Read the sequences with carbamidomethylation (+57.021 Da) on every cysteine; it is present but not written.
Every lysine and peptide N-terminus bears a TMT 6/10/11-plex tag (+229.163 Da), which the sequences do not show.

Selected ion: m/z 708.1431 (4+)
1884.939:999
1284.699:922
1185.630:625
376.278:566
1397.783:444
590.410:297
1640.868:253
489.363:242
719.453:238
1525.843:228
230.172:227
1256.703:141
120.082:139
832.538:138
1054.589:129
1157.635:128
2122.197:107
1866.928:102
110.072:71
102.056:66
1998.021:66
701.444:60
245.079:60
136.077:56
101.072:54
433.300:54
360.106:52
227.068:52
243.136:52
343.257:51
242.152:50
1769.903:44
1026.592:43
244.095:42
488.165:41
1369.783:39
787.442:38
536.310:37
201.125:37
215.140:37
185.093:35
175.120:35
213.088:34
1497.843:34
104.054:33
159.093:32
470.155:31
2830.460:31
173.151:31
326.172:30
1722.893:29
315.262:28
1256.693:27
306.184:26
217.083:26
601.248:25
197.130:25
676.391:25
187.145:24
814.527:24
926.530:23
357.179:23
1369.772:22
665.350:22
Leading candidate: LGRPSGEGAMVLQDEDILETIK
Confidence: confident
Chemical formula: C117[13C]8H211N29[15N]2O40S | Mass error: +2.6 ppm | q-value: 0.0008 | Protein's organism: Cupriavidus necator | Order not shown by the fragments: G2-E7, G8-A9
Annotated peaks: 376.28 is y(1) | 489.36 is y(2) | 590.41 is y(3) | 719.45 is y(4) | 832.54 is y(5) | 343.26 is b(1) | 926.53 is b(7) | 1054.59 is b(9) | 1185.63 is b(10) | 1284.70 is b(11) | 1397.78 is b(12) | 1525.84 is b(13) | 1640.87 is b(14) | 1769.90 is b(15) | 1884.94 is b(16) | 1998.02 is b(17) | 701.44 is y(4)-H2O | 814.53 is y(5)-H2O | 1866.93 is b(16)-H2O | 315.26 is a(1) | 1026.59 is a(9) | 1157.64 is a(10) | 1256.70 is a(11) | 1369.78 is a(12) | 1497.84 is a(13) | 185.09 is PS internal | 187.15 is TI-CO internal | 197.13 is TI-H2O internal | 215.14 is TI internal | 217.08 is DE-CO internal | 227.07 is DE-H2O internal | 242.15 is LQ internal | 243.14 is LE internal | 244.10 is QD internal | 245.08 is DE internal | 357.18 is LQD internal | 360.11 is DED internal | 488.17 is QDED internal | 101.07 is Imm-Q | 102.06 is Imm-E | 104.05 is Imm-M | 230.17 is whole tag

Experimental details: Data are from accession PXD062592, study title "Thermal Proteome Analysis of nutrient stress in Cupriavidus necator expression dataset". Sample organism: Cupriavidus necator H16. Recorded for this sample: strain: H16; material: cells. Peptides were generated by digestion with trypsin. The instrument in this experiment was Q Exactive. Multiply charged fragments may be listed at their singly charged m/z, since the data were charge-deconvoluted.